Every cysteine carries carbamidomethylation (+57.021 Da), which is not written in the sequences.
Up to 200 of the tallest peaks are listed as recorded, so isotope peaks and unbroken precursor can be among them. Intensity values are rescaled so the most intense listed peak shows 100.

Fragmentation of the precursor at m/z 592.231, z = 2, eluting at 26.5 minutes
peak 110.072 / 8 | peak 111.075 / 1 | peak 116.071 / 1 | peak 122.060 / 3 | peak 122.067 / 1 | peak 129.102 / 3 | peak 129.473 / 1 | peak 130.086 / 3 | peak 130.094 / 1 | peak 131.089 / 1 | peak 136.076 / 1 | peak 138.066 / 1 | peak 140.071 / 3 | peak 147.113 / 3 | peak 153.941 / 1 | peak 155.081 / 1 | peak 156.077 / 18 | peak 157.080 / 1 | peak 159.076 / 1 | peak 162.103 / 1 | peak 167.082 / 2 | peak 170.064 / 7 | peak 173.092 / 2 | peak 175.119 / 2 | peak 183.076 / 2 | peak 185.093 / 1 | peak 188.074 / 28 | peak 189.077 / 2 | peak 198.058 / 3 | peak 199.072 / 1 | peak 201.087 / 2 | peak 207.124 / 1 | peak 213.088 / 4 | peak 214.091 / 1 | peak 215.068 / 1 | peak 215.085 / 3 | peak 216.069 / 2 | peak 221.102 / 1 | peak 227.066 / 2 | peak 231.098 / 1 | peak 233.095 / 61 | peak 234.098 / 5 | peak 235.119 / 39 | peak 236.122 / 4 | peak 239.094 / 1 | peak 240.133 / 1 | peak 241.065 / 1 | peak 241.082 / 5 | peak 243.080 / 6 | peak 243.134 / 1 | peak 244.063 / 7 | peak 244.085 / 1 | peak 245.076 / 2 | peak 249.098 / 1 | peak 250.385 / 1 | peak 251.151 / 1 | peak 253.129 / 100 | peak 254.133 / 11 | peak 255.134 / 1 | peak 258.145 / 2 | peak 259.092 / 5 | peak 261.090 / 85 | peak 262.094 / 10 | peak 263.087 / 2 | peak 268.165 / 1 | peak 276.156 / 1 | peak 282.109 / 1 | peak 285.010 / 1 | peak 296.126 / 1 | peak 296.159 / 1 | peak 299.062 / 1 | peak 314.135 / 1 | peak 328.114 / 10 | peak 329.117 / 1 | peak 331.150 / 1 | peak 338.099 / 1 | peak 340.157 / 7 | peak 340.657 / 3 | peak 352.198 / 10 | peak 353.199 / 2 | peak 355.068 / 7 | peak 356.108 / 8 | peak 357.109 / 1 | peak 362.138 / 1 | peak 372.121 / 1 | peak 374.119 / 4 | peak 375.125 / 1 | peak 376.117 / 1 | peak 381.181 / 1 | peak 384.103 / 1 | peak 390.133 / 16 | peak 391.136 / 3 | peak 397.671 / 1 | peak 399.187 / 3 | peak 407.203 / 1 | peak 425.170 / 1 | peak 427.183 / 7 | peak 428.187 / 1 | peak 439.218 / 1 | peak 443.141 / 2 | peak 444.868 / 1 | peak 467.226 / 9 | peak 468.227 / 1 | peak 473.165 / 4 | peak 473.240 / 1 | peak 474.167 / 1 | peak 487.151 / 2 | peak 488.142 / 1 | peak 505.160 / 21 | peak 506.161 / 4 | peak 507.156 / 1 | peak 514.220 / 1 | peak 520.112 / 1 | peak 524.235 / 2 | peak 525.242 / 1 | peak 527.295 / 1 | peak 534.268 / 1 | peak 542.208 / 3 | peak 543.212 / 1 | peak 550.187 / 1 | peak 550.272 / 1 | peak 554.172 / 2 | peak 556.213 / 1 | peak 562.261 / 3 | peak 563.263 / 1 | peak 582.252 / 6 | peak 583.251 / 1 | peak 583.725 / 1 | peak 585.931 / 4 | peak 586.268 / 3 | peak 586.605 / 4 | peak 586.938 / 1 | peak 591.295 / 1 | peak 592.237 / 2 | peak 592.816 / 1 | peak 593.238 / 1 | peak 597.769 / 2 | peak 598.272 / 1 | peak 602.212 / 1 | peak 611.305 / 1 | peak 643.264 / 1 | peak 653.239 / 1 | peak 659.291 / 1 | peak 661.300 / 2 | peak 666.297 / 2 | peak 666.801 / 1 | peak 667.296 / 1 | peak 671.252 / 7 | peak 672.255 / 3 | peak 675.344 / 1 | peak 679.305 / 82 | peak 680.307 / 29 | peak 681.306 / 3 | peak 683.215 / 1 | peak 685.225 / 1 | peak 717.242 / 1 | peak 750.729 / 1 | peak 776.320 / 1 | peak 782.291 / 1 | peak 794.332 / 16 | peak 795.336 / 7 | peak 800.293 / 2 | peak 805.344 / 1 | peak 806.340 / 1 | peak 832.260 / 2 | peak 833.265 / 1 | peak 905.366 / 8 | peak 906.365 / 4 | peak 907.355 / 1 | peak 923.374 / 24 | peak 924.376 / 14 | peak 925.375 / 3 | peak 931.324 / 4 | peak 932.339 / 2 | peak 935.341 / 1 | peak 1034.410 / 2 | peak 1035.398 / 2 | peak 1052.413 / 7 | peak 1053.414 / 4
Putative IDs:
#1 MEEDPDDVPH, 99%
Elemental formula: C48H70N12O21S
Backbone bonds with an ion: 9 of 9
Organism: Homo sapiens
Order not shown by the fragments: none
Matched peaks: 156.077 (y1), 253.129 (y2), 352.198 (y3), 467.226 (y4), 582.252 (y5), 679.305 (y6), 340.157 (y6^2+), 794.332 (y7), 397.671 (y7^2+), 923.374 (y8), 1052.413 (y9), 261.090 (b2), 390.133 (b3), 505.160 (b4), 602.212 (b5), 717.242 (b6), 832.260 (b7), 138.066 (y1-18), 235.119 (y2-18), 661.300 (y6-18), 331.150 (y6-18^2+), 776.320 (y7-18), 905.366 (y8-18), 1034.410 (y9-18), 243.080 (b2-18), 372.121 (b3-18), 487.151 (b4-18), 233.095 (a2), 362.138 (a3), 583.725 (precursor-17^2+), 185.093 (int. DP-28), 213.088 (int. DP), 227.066 (int. ED-18), 231.098 (int. EE-28), 241.082 (int. EE-18), 245.076 (int. ED), 259.092 (int. EE), 328.114 (int. DPD), 356.108 (int. EED-18), 374.119 (int. EED), 427.183 (int. PDDV), 443.141 (int. DPDD), 524.235 (int. PDDVP), 110.072 (imm(H)), 111.075 (imm(H) iso1), 157.080 (y1 iso1), 214.091 (int. DP iso1), 234.098 (a2 iso1), 236.122 (y2-18 iso1), 244.085 (b2-18 iso1), 254.133 (y2 iso1), 255.134 (y2 iso2), 262.094 (b2 iso1), 329.117 (int. DPD iso1), 340.657 (y6^2+ iso1), 353.199 (y3 iso1), 357.109 (int. EED-18 iso1), 375.125 (int. EED iso1), 391.136 (b3 iso1), 428.187 (int. PDDV iso1), 468.227 (y4 iso1), 506.161 (b4 iso1), 525.242 (int. PDDVP iso1), 583.251 (y5 iso1), 680.307 (y6 iso1), 681.306 (y6 iso2), 795.336 (y7 iso1), 833.265 (b7 iso1), 906.365 (y8-18 iso1), 924.376 (y8 iso1), 925.375 (y8 iso2), 1053.414 (y9 iso1)

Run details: organism=Homo sapiens. Fragmentation | HCD.